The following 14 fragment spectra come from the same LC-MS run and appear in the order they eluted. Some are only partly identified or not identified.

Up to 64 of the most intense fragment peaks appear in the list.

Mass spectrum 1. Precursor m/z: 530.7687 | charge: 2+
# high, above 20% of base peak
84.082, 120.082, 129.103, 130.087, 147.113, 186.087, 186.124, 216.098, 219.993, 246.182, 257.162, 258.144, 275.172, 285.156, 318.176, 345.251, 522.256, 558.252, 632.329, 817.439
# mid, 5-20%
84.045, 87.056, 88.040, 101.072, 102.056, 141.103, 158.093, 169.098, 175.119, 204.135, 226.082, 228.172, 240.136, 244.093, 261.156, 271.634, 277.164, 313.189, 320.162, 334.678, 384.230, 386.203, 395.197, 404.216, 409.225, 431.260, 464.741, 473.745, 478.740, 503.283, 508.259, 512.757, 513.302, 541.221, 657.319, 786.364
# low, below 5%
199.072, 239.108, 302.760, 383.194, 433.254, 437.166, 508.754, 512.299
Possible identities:
1) NEK[Carbamidomethyl]EVEQK 75%
Fragment assignments: imm. E-H2O at 84.05, imm. K-NH3 at 84.08, a1 at 87.06, imm. Q at 101.07, imm. E at 102.06, y1-H2O at 129.10, y1-NH3 at 130.09, y1 at 147.11, a2 at 216.10, b2-H2O at 226.08, b2 at 244.09, y2-H2O at 257.16, y2-NH3 at 258.14, y2 at 275.17, b5-H2O++ at 320.16, y3-H2O at 386.20, y3 at 404.22, y6++ at 409.23, y7-H2O++ at 464.74, y7++ at 473.75, y4 at 503.28, parent-NH3++ at 522.26, b4-NH3 at 541.22, b4 at 558.25, y5 at 632.33, b5 at 657.32, b6 at 786.36, y6 at 817.44

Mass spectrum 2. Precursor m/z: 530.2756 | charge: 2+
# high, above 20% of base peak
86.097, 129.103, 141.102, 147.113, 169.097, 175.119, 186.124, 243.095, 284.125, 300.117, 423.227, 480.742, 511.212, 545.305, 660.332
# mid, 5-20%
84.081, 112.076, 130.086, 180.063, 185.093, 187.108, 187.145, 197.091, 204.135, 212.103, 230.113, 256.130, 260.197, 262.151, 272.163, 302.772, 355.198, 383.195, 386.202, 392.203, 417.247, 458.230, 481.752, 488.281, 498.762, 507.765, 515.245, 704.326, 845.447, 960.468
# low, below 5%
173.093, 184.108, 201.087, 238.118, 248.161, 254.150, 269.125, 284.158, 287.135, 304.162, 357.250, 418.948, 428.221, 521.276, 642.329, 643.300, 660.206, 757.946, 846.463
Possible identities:
1) VDK[Carbamidomethyl]DGALER 75%
Fragment assignments: imm. L/I at 86.10, y1 at 175.12, a2 at 187.11, b2-H2O at 197.09, y2-NH3 at 287.14, y2 at 304.16, b3-NH3 at 383.20, y3 at 417.25, y7++ at 423.23, y8++ at 480.74, y4 at 488.28, b4 at 515.25, parent-H2O++ at 521.28, y5 at 545.31, y6-H2O at 642.33, b6 at 643.30, y6 at 660.33, y7 at 845.45, y8 at 960.47

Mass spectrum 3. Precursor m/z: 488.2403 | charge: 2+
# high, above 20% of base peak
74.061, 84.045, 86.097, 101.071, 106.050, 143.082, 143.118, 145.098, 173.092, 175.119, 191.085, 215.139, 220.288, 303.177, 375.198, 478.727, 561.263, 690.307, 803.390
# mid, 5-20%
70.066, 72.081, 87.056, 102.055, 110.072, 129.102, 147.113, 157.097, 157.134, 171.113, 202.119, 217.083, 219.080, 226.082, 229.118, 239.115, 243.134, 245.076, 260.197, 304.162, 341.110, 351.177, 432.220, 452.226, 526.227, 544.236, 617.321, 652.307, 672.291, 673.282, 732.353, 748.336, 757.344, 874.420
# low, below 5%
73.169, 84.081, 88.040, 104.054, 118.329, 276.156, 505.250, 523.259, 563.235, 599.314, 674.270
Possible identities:
1) TALEEEQR 99%
Matched intensity: 52%
Fragment assignments: a1 at 74.06, imm. E-H2O at 84.05, imm. L/I at 86.10, imm. Q at 101.07, imm. E at 102.06, a2 at 145.10, b2 at 173.09, y1 at 175.12, int. LE-CO at 215.14, int. LE at 243.13, y2 at 303.18, y3 at 432.22, y4-NH3 at 544.24, y4 at 561.26, y5-H2O at 672.29, y5-NH3 at 673.28, y5 at 690.31, y6 at 803.39, y7 at 874.42

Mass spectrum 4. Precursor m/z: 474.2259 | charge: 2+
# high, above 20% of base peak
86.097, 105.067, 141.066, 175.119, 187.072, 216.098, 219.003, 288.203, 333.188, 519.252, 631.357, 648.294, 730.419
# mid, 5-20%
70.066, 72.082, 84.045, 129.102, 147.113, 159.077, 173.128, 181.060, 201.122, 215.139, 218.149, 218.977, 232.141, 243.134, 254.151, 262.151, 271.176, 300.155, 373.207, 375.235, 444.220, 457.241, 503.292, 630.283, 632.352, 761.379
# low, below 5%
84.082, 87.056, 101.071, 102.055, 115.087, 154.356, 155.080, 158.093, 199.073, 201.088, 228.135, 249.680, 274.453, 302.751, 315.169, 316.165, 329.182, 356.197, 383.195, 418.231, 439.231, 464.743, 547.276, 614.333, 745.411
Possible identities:
1) ADLEE[Carbamidomethyl]TGR 70%
2) ADLE[Carbamidomethyl]ETGR 5%
Positional isomers that this scan does not fully resolve.
Fragment assignments (first sequence): imm. E-H2O at 84.05, imm. L/I at 86.10, imm. E at 102.06, y1-NH3 at 158.09, a2 at 159.08, y1 at 175.12, b2 at 187.07, y2 at 232.14, b3 at 300.16, y3-NH3 at 316.17, y3 at 333.19, y4 at 519.25, y5-H2O at 630.28, y5 at 648.29, y6 at 761.38

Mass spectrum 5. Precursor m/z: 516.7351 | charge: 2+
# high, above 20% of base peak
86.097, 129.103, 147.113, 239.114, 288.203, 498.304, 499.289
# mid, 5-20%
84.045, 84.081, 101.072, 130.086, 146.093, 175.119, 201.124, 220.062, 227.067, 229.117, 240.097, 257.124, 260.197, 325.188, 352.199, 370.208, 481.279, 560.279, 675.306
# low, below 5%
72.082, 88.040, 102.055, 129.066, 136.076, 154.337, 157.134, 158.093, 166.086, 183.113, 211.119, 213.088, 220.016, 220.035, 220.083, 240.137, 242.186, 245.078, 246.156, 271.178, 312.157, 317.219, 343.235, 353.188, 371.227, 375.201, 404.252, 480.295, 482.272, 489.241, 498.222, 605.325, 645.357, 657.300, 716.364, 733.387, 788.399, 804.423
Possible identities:
1) EDIDANEAR 98%
Matched intensity: 19%
Fragment assignments: imm. E-H2O at 84.05, imm. L/I at 86.10, imm. D at 88.04, a1 at 102.06, y1-NH3 at 158.09, y1 at 175.12, b2-H2O at 227.07, b2 at 245.08, y2 at 246.16, y3 at 375.20, y4 at 489.24, y5 at 560.28, y6-H2O at 657.30, y6 at 675.31, y7 at 788.40

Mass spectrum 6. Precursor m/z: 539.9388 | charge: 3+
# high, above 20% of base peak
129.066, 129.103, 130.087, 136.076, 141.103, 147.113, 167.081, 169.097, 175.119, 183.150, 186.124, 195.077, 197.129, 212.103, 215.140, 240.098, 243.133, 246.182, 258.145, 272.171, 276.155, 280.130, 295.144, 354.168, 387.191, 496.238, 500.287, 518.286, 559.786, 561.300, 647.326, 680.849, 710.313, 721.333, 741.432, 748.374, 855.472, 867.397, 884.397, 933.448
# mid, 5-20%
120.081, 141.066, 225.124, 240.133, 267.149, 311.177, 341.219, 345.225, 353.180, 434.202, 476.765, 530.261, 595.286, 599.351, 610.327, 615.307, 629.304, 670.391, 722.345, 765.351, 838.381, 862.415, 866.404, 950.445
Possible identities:
1) EQLEK[Carbamidomethyl]ANTELEEK 70%
Fragment assignments: y1-H2O at 129.10, y1-NH3 at 130.09, y1 at 147.11, b2-H2O at 240.10, y2-H2O at 258.15, y2 at 276.16, b3-H2O at 353.18, b3-NH3 at 354.17, y3-H2O at 387.19, y4 at 518.29, y9++ at 559.79, y10-H2O++ at 615.31, y5-H2O at 629.30, y5 at 647.33, y11++ at 680.85, y6 at 748.37, y7 at 862.42, y8 at 933.45

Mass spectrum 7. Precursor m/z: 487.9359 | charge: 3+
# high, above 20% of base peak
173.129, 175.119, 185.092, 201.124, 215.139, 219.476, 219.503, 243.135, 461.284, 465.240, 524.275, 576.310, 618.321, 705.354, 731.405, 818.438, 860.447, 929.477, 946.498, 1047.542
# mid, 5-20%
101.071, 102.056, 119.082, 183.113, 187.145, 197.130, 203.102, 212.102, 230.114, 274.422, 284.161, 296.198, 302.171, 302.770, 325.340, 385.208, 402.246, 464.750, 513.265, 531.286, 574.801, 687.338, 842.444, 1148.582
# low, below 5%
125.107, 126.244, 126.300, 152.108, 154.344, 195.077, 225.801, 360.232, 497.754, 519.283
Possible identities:
1) ISLTTQLEDTK[Carbamidomethyl]R 75%
Fragment assignments: imm. Q at 101.07, imm. E at 102.06, a2 at 173.13, y1 at 175.12, b2-H2O at 183.11, int. TT-H2O at 185.09, int. LT-CO at 187.15, int. LT-H2O at 197.13, b2 at 201.12, int. TT at 203.10, int. TQ-H2O at 212.10, int. LT at 215.14, int. TQ at 230.11, int. LE at 243.14, int. SLT-H2O at 284.16, b3-H2O at 296.20, int. SLT at 302.17, y2 at 360.23, y3 at 461.28, y7-H2O++ at 464.75, y7-NH3++ at 465.24, y8++ at 524.28, y9++ at 574.80, y4 at 576.31, y5-H2O at 687.34, y5 at 705.35, parent++ at 731.41, y6 at 818.44, y7-NH3 at 929.48, y7 at 946.50, y8 at 1047.54, y9 at 1148.58

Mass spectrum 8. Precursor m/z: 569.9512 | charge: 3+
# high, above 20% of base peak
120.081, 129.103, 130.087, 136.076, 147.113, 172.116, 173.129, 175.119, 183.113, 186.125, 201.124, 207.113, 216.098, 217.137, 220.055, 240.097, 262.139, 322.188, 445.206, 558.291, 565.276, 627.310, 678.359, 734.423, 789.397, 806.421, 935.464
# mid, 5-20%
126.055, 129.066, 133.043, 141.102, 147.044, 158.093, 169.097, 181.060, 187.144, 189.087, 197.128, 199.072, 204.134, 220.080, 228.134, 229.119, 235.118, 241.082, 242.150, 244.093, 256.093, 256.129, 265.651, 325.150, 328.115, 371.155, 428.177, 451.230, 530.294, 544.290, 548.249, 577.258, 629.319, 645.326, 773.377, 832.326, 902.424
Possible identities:
1) DSK[Carbamidomethyl]GISQEQLNEFR 50%
2) [Carbamidomethyl]-DSKGISQEQLNEFR 20%
Positional isomers that this scan does not fully resolve.
Fragment assignments (first sequence): imm. F at 120.08, y1-NH3 at 158.09, int. IS-CO at 173.13, y1 at 175.12, int. IS-H2O at 183.11, int. IS at 201.12, int. SQ at 216.10, int. LN at 228.13, int. QL at 242.15, int. NE at 244.09, y2 at 322.19, b3-NH3 at 371.16, b4-NH3 at 428.18, b4 at 445.21, y3 at 451.23, a5 at 530.29, y4-NH3 at 548.25, b5 at 558.29, y4 at 565.28, b6-H2O at 627.31, b11++ at 629.32, b6 at 645.33, y5 at 678.36, b7 at 773.38, y6-NH3 at 789.40, y6 at 806.42, b8 at 902.42, y7 at 935.46

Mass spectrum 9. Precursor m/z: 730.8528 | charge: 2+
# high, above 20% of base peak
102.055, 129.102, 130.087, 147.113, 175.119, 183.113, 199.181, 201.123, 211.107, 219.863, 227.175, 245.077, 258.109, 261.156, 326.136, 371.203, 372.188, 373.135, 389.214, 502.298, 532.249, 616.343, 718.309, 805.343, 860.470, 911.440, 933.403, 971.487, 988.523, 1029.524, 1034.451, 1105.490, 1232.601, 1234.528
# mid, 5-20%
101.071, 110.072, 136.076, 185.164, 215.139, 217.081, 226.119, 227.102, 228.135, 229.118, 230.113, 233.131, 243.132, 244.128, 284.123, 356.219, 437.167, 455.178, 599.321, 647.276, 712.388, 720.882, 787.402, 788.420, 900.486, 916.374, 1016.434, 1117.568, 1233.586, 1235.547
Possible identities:
1) EVDEQMLNIQNK 90%
Matched intensity: 43%
Fragment assignments: imm. Q at 101.07, a1 at 102.06, y1-H2O at 129.10, y1-NH3 at 130.09, y1 at 147.11, a2 at 201.12, b2-H2O at 211.11, b2 at 229.12, y2-NH3 at 244.13, y2 at 261.16, b3-H2O at 326.14, y3-H2O at 371.20, y3-NH3 at 372.19, int. DEQ at 373.14, y3 at 389.21, b4-H2O at 455.18, y4 at 502.30, y5 at 616.34, y7 at 860.47, y8 at 988.52, y9 at 1117.57, y10 at 1232.60

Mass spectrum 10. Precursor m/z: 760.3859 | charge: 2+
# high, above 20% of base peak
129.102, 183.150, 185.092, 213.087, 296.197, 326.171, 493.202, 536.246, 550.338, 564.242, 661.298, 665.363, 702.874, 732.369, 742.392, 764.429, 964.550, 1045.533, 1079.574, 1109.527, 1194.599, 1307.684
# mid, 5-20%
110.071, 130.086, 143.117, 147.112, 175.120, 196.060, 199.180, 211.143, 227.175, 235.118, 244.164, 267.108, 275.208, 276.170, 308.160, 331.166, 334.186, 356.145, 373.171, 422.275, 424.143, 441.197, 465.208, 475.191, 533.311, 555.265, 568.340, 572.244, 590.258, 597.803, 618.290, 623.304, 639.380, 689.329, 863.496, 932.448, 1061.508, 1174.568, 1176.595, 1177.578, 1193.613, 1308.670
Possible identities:
1) DPLN[Deamidated]DTVVDQFKK 99%
Matched intensity: 50%
Fragment assignments: y1-H2O at 129.10, y1-NH3 at 130.09, y1 at 147.11, int. PL-CO at 183.15, a2 at 185.09, int. PL at 211.14, b2 at 213.09, y2 at 275.21, int. FK at 276.17, b3-H2O at 308.16, b3 at 326.17, y3 at 422.28, b4 at 441.20, y4-NH3 at 533.31, y4 at 550.34, y10++ at 597.80, y5 at 665.36, y12++ at 702.87, y6 at 764.43, y7 at 863.50, y8 at 964.55, y9 at 1079.57, y10-H2O at 1176.60, y10-NH3 at 1177.58, y10 at 1194.60, y11 at 1307.68

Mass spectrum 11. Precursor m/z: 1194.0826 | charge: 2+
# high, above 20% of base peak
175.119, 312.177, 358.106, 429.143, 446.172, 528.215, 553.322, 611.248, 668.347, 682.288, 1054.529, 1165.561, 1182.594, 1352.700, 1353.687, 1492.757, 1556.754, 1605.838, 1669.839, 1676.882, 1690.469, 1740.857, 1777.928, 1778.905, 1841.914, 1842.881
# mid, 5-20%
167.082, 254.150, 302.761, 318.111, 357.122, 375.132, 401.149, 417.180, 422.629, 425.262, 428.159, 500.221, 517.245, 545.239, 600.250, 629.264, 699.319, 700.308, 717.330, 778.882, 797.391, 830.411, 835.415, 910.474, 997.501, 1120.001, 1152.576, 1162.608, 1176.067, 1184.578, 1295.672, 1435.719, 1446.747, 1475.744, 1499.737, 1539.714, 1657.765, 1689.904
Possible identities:
1) QMDAVTAIGM[Oxidation]GLQGSLEDQLHR as its M+1 isotope 99%
Matched intensity: 79%
Fragment assignments: y1 at 175.12, y2 at 312.18, int. MDA at 318.11, b3-H2O at 357.12, b3-NH3 at 358.11, b3 at 375.13, int. MDAV at 417.18, y3 at 425.26, b4-H2O at 428.16, b4-NH3 at 429.14, b4 at 446.17, a5 at 517.25, b5-NH3 at 528.22, b5 at 545.24, y4 at 553.32, b6-NH3 at 629.26, y5 at 668.35, b7-H2O at 699.32, b7-NH3 at 700.31, b7 at 717.33, y14++ at 778.88, y6 at 797.39, b8 at 830.41, y15++ at 835.42, y7 at 910.47, y8 at 997.50, y9 at 1054.53, y10-NH3 at 1165.56, y10 at 1182.59, parent-H2O++ at 1184.58, y11 at 1295.67, y12 at 1352.70, y14-CH4SO at 1492.76, y13 at 1499.74, y14-NH3 at 1539.71, y14 at 1556.75, y15-CH4SO at 1605.84, y15 at 1669.84, y16-CH4SO at 1676.88, y16 at 1740.86, y17-CH4SO at 1777.93, y17 at 1841.91

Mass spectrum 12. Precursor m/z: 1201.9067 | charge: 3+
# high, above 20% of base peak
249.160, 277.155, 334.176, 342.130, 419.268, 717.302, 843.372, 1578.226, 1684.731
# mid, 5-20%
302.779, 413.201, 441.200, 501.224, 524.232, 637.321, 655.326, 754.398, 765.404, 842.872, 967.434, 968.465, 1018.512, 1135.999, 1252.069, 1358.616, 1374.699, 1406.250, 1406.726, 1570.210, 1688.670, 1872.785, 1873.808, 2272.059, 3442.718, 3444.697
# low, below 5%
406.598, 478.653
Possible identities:
1) YLGLPEDVTLVMNGNISTPFNC[Carbamidomethyl]AQHLSEGHC[Carbamidomethyl]K as its M+2 isotope 85%
Matched intensity: 68%
Fragment assignments: a2 at 249.16, b2 at 277.16, b3 at 334.18, int. PED at 342.13, int. PEDV at 441.20, y4 at 501.22, int. PEDVTL at 655.33, y6 at 717.30, y14++ at 842.87, y14++ 13C at 843.37, y8 at 967.43, y20++ at 1136.00, y28++ at 1578.23, y14 at 1684.73, y16 at 1872.79

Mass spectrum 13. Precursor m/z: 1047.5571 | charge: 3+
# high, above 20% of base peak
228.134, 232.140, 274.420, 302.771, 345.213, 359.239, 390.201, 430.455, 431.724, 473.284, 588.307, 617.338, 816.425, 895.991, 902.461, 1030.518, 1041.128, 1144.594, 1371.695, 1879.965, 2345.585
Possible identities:
1) INLFEILGDQVPSEVINNLQSQVDQIGR as its M+2 isotope 85%
2) INLFEILGDQ[Deamidated]VPSEVINNLQSQVDQIGR as its M+1 isotope 5%
The 1 Da shift has two readings: isotope or deamidation.
Matched intensity: 49%
Fragment assignments (first sequence): b2 at 228.13, y2 at 232.14, int. LFE at 390.20, y4 at 473.28, y5 at 588.31, b5 at 617.34, y8 at 902.46, y9 at 1030.52, y12 at 1371.70, y17-NH3 at 1879.97

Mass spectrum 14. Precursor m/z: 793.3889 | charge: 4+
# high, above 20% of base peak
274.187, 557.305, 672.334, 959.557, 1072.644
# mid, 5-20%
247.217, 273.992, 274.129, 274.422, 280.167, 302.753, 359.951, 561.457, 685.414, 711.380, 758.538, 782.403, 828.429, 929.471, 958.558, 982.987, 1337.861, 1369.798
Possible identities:
1) APGSVEGIAMMENIIEHIAFETGVDPADVR as its M+2 isotope 35%
2) APGSVEGIAMMEN[Deamidated]IIEHIAFETGVDPADVR as its M+1 isotope 20%
The 1 Da shift has two readings: isotope or deamidation.
Fragment assignments (first sequence): y2 at 274.19, y5 at 557.31, y6 at 672.33, b8 at 711.38, b9 at 782.40, y8 at 828.43, y9 at 929.47

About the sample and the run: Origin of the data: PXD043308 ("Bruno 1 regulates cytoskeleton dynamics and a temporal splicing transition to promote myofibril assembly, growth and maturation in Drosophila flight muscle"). The sample was taken from Drosophila melanogaster. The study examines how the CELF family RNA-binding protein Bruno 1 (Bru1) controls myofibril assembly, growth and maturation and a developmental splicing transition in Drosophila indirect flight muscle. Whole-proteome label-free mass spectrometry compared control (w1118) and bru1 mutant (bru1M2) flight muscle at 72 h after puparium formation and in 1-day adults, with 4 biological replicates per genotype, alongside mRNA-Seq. Sample details: material: flight muscle. The sample was digested using trypsin. For these measurements the instrument was Q Exactive HF and fragmentation was done by HCD.